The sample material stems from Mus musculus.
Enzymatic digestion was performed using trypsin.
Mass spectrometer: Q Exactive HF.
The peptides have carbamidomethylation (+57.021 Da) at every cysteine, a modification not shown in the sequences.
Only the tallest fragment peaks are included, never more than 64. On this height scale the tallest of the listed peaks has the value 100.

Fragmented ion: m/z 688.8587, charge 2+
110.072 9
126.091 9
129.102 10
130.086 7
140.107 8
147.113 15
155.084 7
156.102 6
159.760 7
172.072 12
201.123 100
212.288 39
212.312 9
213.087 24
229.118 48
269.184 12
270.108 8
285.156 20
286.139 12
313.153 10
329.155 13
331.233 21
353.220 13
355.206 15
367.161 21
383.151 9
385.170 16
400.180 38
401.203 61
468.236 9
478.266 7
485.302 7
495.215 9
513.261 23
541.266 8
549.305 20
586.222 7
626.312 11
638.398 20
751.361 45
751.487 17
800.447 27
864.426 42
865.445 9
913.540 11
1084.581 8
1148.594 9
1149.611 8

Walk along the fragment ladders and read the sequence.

Precursor: m/z 688.8587; charge: 2+; neutral mass: 1375.703 Da.

The y series is read from the C-terminus and starts from water plus a proton (19.018):
y1 147.113: +128.095 = K
y? 331.233: +184.120 = a gap (could be A + L/I, in either order)
y? 478.266: +147.033 = M(+15.99)
y? 549.305: +71.039 = A
y? 751.361: +202.056 = a gap (could be D + S, in either order)
y? 1148.594: +397.233 = a stretch that the mass alone does not identify
From the final y ion to the full peptide (MH+): 228.12 = a gap (could be D + L/I, or E + V, in either order)

b series from the N-terminal end, starting value H+ (1.007):
b2 229.118: +228.111 = a gap (could be D + L/I, or E + V, or M + P, in either order)
b3 286.139: +57.021 = G
b4 400.180: +114.041 = N
b5 513.261: +113.081 = L/I

Across the two ladders, b 513.261 to the complement of y 751.361: 113.10 = L/I

Result: [gap 228.111]GNLL[gap 202.056]AM[Oxidation][gap 184.120]K, incomplete where a mass is shown. I and L are not distinguished.

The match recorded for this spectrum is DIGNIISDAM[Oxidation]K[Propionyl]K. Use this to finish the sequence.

228.111 Da is DI, whose residues add up to 228.111.
202.056 Da is SD, whose residues add up to 202.059.
184.120 Da is K[Propionyl], whose residues add up to 184.121.
Whole peptide: calculated 1375.702 Da, measured 1375.703.

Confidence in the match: probable
Peak assignments:
mz,ion
201.123,a2
229.118,b2
751.361,y6
400.180,b4
800.447,y7-CH4SO
513.261,b5
331.233,y2
549.305,y4
285.156,int IGN
147.113,y1
286.139,b3
172.072,int GN
129.102,y1-H2O
383.151,b4-NH3
1148.594,y10
130.086,y1-NH3
478.266,y3